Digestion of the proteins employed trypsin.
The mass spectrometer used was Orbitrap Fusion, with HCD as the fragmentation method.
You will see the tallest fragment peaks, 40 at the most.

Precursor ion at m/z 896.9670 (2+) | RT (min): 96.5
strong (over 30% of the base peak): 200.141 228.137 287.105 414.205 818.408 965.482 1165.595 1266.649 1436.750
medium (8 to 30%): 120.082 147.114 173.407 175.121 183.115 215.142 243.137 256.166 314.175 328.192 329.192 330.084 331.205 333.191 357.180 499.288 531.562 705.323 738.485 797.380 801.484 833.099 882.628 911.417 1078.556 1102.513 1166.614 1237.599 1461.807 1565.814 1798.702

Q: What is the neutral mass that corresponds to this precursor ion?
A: 1791.919 Da, from (m/z − 1.00728) × 2.

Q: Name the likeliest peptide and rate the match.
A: NIEGITSLFINEEASR
ID confidence: very high

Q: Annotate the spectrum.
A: 1266.649 = y11, 200.141 = a2, 228.137 = b2, 1165.595 = y10, 965.482 = y8, 414.205 = b4, 1436.750 = y13, 818.408 = y7, 1078.556 = y9, 705.323 = y6, 357.180 = b3, 243.137 = internal IE, 175.121 = y1, 120.082 = imm. F, 333.191 = y3, 215.142 = internal IT

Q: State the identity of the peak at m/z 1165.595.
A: That's y10 at m/z 1165.595, in other words the last 10 residues (SLFINEEASR), charge 1+.

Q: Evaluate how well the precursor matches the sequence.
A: Since the calculated m/z is 896.9574, the error works out to +10.7 ppm.

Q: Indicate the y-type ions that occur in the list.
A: y1, y3, y6, y7, y8, y9, y10, y11 and y13.

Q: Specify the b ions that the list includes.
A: b2, b3 and b4.